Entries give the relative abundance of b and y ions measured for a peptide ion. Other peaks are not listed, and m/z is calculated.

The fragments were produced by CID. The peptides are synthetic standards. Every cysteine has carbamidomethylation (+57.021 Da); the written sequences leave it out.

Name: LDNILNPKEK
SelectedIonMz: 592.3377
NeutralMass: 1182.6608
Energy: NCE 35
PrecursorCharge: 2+
peak_list:
  - [229.118, 5.1, "b2"]
  - [276.155, 3.8, "y2"]
  - [308.177, 0.5, "y5 2+"]
  - [343.161, 24.8, "b3"]
  - [364.719, 0.3, "y6 2+"]
  - [404.250, 3.4, "y3"]
  - [421.261, 1.6, "y7 2+"]
  - [456.245, 17.3, "b4"]
  - [478.282, 58.9, "y8 2+"]
  - [501.303, 41.0, "y4"]
  - [519.285, 0.6, "b9 2+"]
  - [535.796, 18.2, "y9 2+"]
  - [569.329, 9.7, "b5"]
  - [615.346, 43.3, "y5"]
  - [683.372, 7.9, "b6"]
  - [728.430, 100.0, "y6"]
  - [780.425, 0.5, "b7"]
  - [841.514, 12.9, "y7"]
  - [908.520, 2.2, "b8"]
  - [955.557, 10.9, "y8"]
  - [1037.563, 7.7, "b9"]
  - [1070.584, 2.5, "y9"]

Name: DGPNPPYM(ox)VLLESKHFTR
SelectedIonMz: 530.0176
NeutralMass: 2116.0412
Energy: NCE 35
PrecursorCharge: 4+
peak_list:
  - [173.056, 0.3, "b2"]
  - [175.119, 0.9, "y1"]
  - [187.436, 0.2, "y4 3+"]
  - [212.121, 1.4, "y3 2+"]
  - [230.134, 0.2, "y5 3+"]
  - [259.145, 0.1, "y6 3+"]
  - [270.108, 0.4, "b3"]
  - [276.167, 0.3, "y2"]
  - [280.651, 0.6, "y4 2+"]
  - [302.159, 0.2, "y7 3+"]
  - [339.854, 0.5, "y8 3+"]
  - [377.549, 0.5, "y9 3+"]
  - [384.151, 2.7, "b4"]
  - [388.214, 1.1, "y6 2+"]
  - [423.235, 0.6, "y3"]
  - [452.735, 0.9, "y7 2+"]
  - [459.583, 1.3, "y11 3+"]
  - [481.204, 0.9, "b5"]
  - [509.277, 4.2, "y8 2+"]
  - [546.289, 3.7, "y13 3+"]
  - [560.294, 1.1, "y4"]
  - [565.819, 3.2, "y9 2+"]
  - [578.640, 100.0, "y14 3+"]
  - [614.635, 0.8, "b16 3+"]
  - [615.354, 5.2, "y10 2+"]
  - [616.654, 4.5, "y15 3+"]
  - [648.317, 0.8, "b17 3+"]
  - [649.005, 5.0, "y16 3+"]
  - [688.389, 1.1, "y5"]
  - [688.871, 2.2, "y11 2+"]
  - [741.320, 0.4, "b7"]
  - [770.403, 0.3, "y12 2+"]
  - [775.421, 0.2, "y6"]
  - [779.385, 0.2, "b14 2+"]
  - [818.929, 0.7, "y13 2+"]
  - [847.914, 0.1, "b15 2+"]
  - [867.456, 0.7, "y14 2+"]
  - [888.356, 0.2, "b8"]
  - [904.464, 0.1, "y7"]
  - [921.448, 0.1, "b16 2+"]
  - [924.477, 0.1, "y15 2+"]
  - [973.004, 0.1, "y16 2+"]
  - [987.424, 0.2, "b9"]
  - [1001.514, 0.1, "y17 2+"]
  - [1017.548, 0.1, "y8"]
  - [1100.508, 0.1, "b10"]
  - [1130.632, 0.1, "y9"]
  - [1229.700, 0.1, "y10"]
  - [1539.799, 0.1, "y12"]

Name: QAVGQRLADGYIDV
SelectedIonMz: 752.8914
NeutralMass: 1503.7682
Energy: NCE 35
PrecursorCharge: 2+
peak_list:
  - [233.113, 4.2, "y2"]
  - [299.171, 4.5, "b3"]
  - [346.197, 13.8, "y3"]
  - [356.193, 0.9, "b4"]
  - [377.222, 0.1, "b7 2+"]
  - [470.254, 1.9, "b9 2+"]
  - [484.251, 1.1, "b5"]
  - [498.765, 3.8, "b10 2+"]
  - [509.261, 3.2, "y4"]
  - [511.269, 0.6, "y9 2+"]
  - [566.282, 20.9, "y5"]
  - [575.299, 0.5, "y10 2+"]
  - [580.296, 59.1, "b11 2+"]
  - [603.809, 2.3, "y11 2+"]
  - [636.838, 62.0, "b12 2+"]
  - [640.353, 9.8, "b6"]
  - [653.344, 5.2, "y12 2+"]
  - [681.309, 11.7, "y6"]
  - [688.862, 1.8, "y13 2+"]
  - [694.352, 100.0, "b13 2+"]
  - [824.474, 26.7, "b8"]
  - [865.430, 4.5, "y8"]
  - [939.501, 28.2, "b9"]
  - [996.522, 7.6, "b10"]
  - [1021.531, 4.6, "y9"]
  - [1149.590, 1.4, "y10"]
  - [1159.585, 34.3, "b11"]
  - [1206.611, 12.2, "y11"]
  - [1272.670, 6.0, "b12"]
  - [1305.680, 7.0, "y12"]
  - [1376.717, 0.5, "y13"]
  - [1387.696, 0.4, "b13"]

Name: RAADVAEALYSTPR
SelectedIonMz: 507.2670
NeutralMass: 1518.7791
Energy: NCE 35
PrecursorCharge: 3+
peak_list:
  - [175.119, 3.1, "y1"]
  - [187.113, 0.5, "y3 2+"]
  - [228.146, 0.7, "b2"]
  - [272.172, 19.8, "y2"]
  - [292.661, 1.1, "b6 2+"]
  - [299.183, 0.8, "b3"]
  - [312.161, 5.3, "y5 2+"]
  - [357.182, 7.2, "b7 2+"]
  - [368.703, 5.1, "y6 2+"]
  - [373.219, 39.9, "y3"]
  - [392.701, 36.5, "b8 2+"]
  - [404.222, 6.4, "y7 2+"]
  - [414.210, 3.4, "b4"]
  - [449.243, 100.0, "b9 2+"]
  - [460.251, 40.9, "y4"]
  - [468.743, 3.1, "y8 2+"]
  - [513.278, 2.5, "b5"]
  - [530.775, 30.4, "b10 2+"]
  - [574.291, 48.6, "b11 2+"]
  - [584.315, 4.5, "b6"]
  - [623.315, 78.6, "y5"]
  - [646.828, 3.3, "y12 2+"]
  - [673.341, 2.4, "b13 2+"]
  - [682.346, 0.6, "y13 2+"]
  - [713.358, 8.3, "b7"]
  - [736.399, 7.8, "y6"]
  - [784.395, 25.0, "b8"]
  - [807.436, 2.3, "y7"]
  - [897.479, 10.4, "b9"]
  - [936.479, 1.0, "y8"]
  - [1060.542, 0.1, "b10"]

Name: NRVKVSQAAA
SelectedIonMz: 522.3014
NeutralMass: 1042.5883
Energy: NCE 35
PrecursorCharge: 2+
peak_list:
  - [161.092, 2.1, "y2"]
  - [232.129, 5.2, "y3"]
  - [271.151, 25.3, "b2"]
  - [360.188, 2.6, "y4"]
  - [370.220, 36.8, "b3"]
  - [387.229, 12.3, "y8 2+"]
  - [406.741, 9.8, "b7 2+"]
  - [442.259, 46.7, "b8 2+"]
  - [447.220, 18.0, "y5"]
  - [465.280, 2.3, "y9 2+"]
  - [477.778, 100.0, "b9 2+"]
  - [498.315, 35.9, "b4"]
  - [546.288, 3.2, "y6"]
  - [597.383, 49.1, "b5"]
  - [674.383, 4.7, "y7"]
  - [684.415, 13.4, "b6"]
  - [773.452, 8.5, "y8"]
  - [812.474, 14.6, "b7"]
  - [883.511, 4.7, "b8"]

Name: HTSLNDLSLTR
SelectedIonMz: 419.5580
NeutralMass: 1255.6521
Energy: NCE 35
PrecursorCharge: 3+
peak_list:
  - [120.061, 2.8, "b2 2+"]
  - [175.119, 4.3, "y1"]
  - [195.129, 1.0, "y3 2+"]
  - [220.119, 0.9, "b4 2+"]
  - [238.645, 4.8, "y4 2+"]
  - [239.114, 4.8, "b2"]
  - [276.167, 9.9, "y2"]
  - [277.140, 4.3, "b5 2+"]
  - [295.187, 5.0, "y5 2+"]
  - [326.146, 2.4, "b3"]
  - [334.654, 14.8, "b6 2+"]
  - [352.701, 2.6, "y6 2+"]
  - [389.251, 22.1, "y3"]
  - [391.196, 100.0, "b7 2+"]
  - [434.712, 31.6, "b8 2+"]
  - [439.230, 4.8, "b4"]
  - [476.283, 92.6, "y4"]
  - [491.254, 2.6, "b9 2+"]
  - [541.777, 3.8, "b10 2+"]
  - [553.273, 4.6, "b5"]
  - [560.304, 0.3, "y10 2+"]
  - [589.367, 3.6, "y5"]
  - [668.300, 40.3, "b6"]
  - [704.394, 1.7, "y6"]
  - [781.384, 2.8, "b7"]
  - [818.437, 0.1, "y7"]
  - [868.416, 0.5, "b8"]

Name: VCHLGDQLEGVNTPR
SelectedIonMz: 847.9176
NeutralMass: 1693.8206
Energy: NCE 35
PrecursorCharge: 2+
peak_list:
  - [260.106, 0.7, "b2"]
  - [272.172, 3.9, "y2"]
  - [373.219, 4.5, "y3"]
  - [397.165, 18.9, "b3"]
  - [443.243, 0.8, "y8 2+"]
  - [487.262, 15.9, "y4"]
  - [507.272, 0.3, "y9 2+"]
  - [510.249, 14.5, "b4"]
  - [526.745, 0.6, "b9 2+"]
  - [555.256, 0.6, "b10 2+"]
  - [564.786, 0.2, "y10 2+"]
  - [567.271, 5.2, "b5"]
  - [586.331, 4.3, "y5"]
  - [593.297, 0.6, "y11 2+"]
  - [643.352, 33.7, "y6"]
  - [649.839, 2.5, "y12 2+"]
  - [682.298, 22.5, "b6"]
  - [712.335, 0.6, "b13 2+"]
  - [718.368, 100.0, "y13 2+"]
  - [772.395, 26.3, "y7"]
  - [798.383, 11.3, "y14 2+"]
  - [810.356, 11.4, "b7"]
  - [885.479, 15.9, "y8"]
  - [923.440, 16.4, "b8"]
  - [1013.537, 30.1, "y9"]
  - [1052.483, 28.5, "b9"]
  - [1109.504, 4.2, "b10"]
  - [1128.564, 14.7, "y10"]
  - [1185.586, 87.2, "y11"]
  - [1208.573, 19.1, "b11"]
  - [1298.670, 33.2, "y12"]
  - [1322.616, 7.0, "b12"]
  - [1423.663, 9.2, "b13"]
  - [1435.729, 8.8, "y13"]
  - [1520.716, 1.3, "b14"]